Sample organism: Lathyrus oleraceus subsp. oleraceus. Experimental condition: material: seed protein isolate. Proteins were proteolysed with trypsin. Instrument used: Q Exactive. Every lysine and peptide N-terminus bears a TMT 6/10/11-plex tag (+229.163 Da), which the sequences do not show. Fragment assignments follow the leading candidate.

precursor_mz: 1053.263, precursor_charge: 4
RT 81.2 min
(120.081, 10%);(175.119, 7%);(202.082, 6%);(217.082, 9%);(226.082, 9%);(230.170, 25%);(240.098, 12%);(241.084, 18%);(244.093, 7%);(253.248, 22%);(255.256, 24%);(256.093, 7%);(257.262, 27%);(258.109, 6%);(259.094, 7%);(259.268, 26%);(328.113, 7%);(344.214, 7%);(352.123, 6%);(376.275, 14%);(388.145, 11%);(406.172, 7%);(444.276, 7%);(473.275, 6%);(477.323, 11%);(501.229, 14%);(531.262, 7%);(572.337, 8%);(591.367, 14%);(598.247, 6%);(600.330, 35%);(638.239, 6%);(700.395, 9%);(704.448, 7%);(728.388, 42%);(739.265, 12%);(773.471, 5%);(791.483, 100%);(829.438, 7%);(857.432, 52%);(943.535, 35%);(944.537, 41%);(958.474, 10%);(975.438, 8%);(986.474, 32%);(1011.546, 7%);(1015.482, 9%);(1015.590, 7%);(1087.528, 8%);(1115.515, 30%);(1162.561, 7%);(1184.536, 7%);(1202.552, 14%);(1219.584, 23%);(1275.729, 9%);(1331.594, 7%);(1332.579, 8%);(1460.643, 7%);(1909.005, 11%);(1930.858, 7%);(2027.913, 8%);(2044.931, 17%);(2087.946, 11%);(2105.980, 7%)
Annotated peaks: 376.275 is y1; 477.323 is y2; 591.367 is y3; 704.448 is y4; 791.483 is y5; 944.537 is y6; 1275.729 is y9; 1909.005 is y15; 1011.546 is y16++; 344.214 is b2; 600.330 is b4; 728.388 is b5; 857.432 is b6; 986.474 is b7; 1115.515 is b8; 1202.552 is b9; 1331.594 is b10; 1460.643 is b11; 773.471 is y5-H2O; 1184.536 is b9-H2O; 444.276 is a3; 572.337 is a4; 700.395 is a5; 829.438 is a6; 958.474 is a7; 1087.528 is a8; 202.082 is int. NS; 217.082 is int. ES; 226.082 is int. NE-H2O; 240.098 is int. QE-H2O; 241.084 is int. EE-H2O; 244.093 is int. NE; 258.109 is int. QE; 259.094 is int. EE; 388.145 is int. EGNS; 406.172 is int. SGFN; 120.081 is imm(F); 230.170 is intact tag
Candidate: GGQQQEEESEEQNEGNSVLSGFNVEFLAH[Oxidation]SLNTK 90%
Modifications: oxidation on H29
Molecular formula: C172[13C]8H279N47[15N]2O67
Intensity explained: 66%
Bond coverage: 18 of 33
Measured neutral mass: 4209.023 Da
Order not shown by the fragments: G1-G2, Q12-V18, S20-E25, F26-A28